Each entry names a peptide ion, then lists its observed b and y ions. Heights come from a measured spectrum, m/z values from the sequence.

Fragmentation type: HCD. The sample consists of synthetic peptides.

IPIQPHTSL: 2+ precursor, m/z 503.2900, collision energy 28
{132.102, 0.02} y(1)
{211.144, 0.15} b(2)
{219.134, 0.06} y(2)
{320.182, 0.03} y(3)
{324.228, 0.01} b(3)
{343.703, 0.02} b(6)++
{394.227, 0.06} b(7)++
{398.222, 0.01} y(7)++
{437.743, 0.24} b(8)++
{446.748, 1.00} y(8)++
{452.287, 0.04} b(4)
{457.241, 0.03} y(4)
{554.293, 0.24} y(5)
{682.352, 0.11} y(6)
{686.398, 0.06} b(6)
{787.446, 0.02} b(7)
{795.436, 0.14} y(7)
{874.478, 0.03} b(8)
{892.489, 0.22} y(8)

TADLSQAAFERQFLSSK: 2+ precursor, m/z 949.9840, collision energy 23
{147.113, 0.09} y(1)
{173.092, 0.06} b(2)
{234.145, 0.20} y(2)
{288.119, 0.19} b(3)
{321.177, 0.52} y(3)
{401.203, 0.09} b(4)
{434.261, 0.17} y(4)
{488.235, 0.10} b(5)
{581.329, 0.09} y(5)
{616.294, 0.05} b(6)
{687.331, 0.10} b(7)
{706.370, 0.08} y(12)++
{709.388, 0.07} y(6)
{733.357, 0.09} b(13)++
{749.886, 0.16} y(13)++
{758.368, 0.09} b(8)
{789.899, 0.06} b(14)++
{806.428, 1.00} y(14)++
{833.415, 0.09} b(15)++
{863.942, 0.25} y(15)++
{865.489, 0.21} y(7)
{876.931, 0.08} b(16)++
{905.436, 0.09} b(9)
{994.532, 0.14} y(8)
{1141.600, 0.19} y(9)
{1190.580, 0.09} b(11)
{1212.637, 0.23} y(10)
{1283.674, 0.18} y(11)
{1411.733, 0.08} y(12)
{1465.707, 0.14} b(13)
{1498.765, 0.16} y(13)
{1578.791, 0.29} b(14)
{1665.823, 0.14} b(15)

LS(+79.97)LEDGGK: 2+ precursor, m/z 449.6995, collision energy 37
{147.113, 0.28} y(1)
{204.134, 0.30} y(2)
{261.156, 1.00} y(3)
{281.090, 0.04} b(2)
{376.183, 0.65} y(4)
{505.225, 0.40} y(5)
{523.216, 0.02} b(4)
{618.309, 0.14} y(6)
{785.308, 0.03} y(7)

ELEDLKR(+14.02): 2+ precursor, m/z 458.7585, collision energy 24
{189.135, 0.23} y(1)
{243.134, 0.30} b(2)
{273.174, 0.11} y(4)++
{317.230, 0.22} y(2)
{337.695, 0.36} y(5)++
{372.177, 0.04} b(3)
{394.237, 0.53} y(6)++
{430.314, 0.41} y(3)
{487.203, 0.05} b(4)
{545.341, 0.53} y(4)
{600.288, 0.01} b(5)
{674.383, 1.00} y(5)
{728.383, 0.02} b(6)
{787.467, 0.04} y(6)

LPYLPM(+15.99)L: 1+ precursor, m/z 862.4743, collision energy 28
{211.144, 0.05} b(2)
{279.137, 0.03} y(2)
{374.207, 0.35} b(3)
{376.190, 1.00} y(3)
{487.292, 0.22} b(4)
{489.274, 0.09} y(4)
{731.380, 0.04} b(6)
{749.390, 0.10} y(6)

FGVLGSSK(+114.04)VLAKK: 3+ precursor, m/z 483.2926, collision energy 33
{147.113, 0.21} y(1)
{205.097, 0.48} b(2)
{275.208, 0.18} y(2)
{304.166, 0.22} b(3)
{346.245, 0.20} y(3)
{400.771, 0.03} y(6)++
{444.287, 0.10} y(7)++
{459.329, 0.20} y(4)
{487.803, 0.27} y(8)++
{516.314, 0.86} y(9)++
{558.397, 0.17} y(5)
{572.856, 1.00} y(10)++
{622.390, 0.19} y(11)++
{650.901, 0.48} y(12)++
{800.535, 0.08} y(6)
{887.567, 0.12} y(7)
{974.599, 0.12} y(8)
{1031.621, 0.41} y(9)
{1144.705, 0.09} y(10)

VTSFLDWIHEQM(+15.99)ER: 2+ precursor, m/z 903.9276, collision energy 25
{175.119, 0.12} y(1)
{201.123, 0.06} b(2)
{304.162, 0.06} y(2)
{435.224, 0.07} b(4)
{451.197, 0.07} y(3)
{479.724, 0.02} y(7)++
{548.308, 0.08} b(5)
{572.764, 0.12} y(8)++
{579.255, 0.16} y(4)
{630.277, 0.15} y(9)++
{663.335, 0.19} b(6)
{686.819, 0.23} y(10)++
{708.298, 0.34} y(5)
{760.354, 0.13} y(11)++
{803.870, 0.54} y(12)++
{845.357, 1.00} y(6)
{849.414, 0.19} b(7)
{854.393, 0.25} y(13)++
{958.441, 0.39} y(7)
{962.498, 0.13} b(8)
{1099.557, 0.15} b(9)
{1144.520, 0.40} y(8)
{1228.600, 0.13} b(10)
{1259.547, 0.46} y(9)
{1356.658, 0.07} b(11)
{1372.631, 0.15} y(10)
{1606.732, 0.06} y(12)
{1632.736, 0.03} b(13)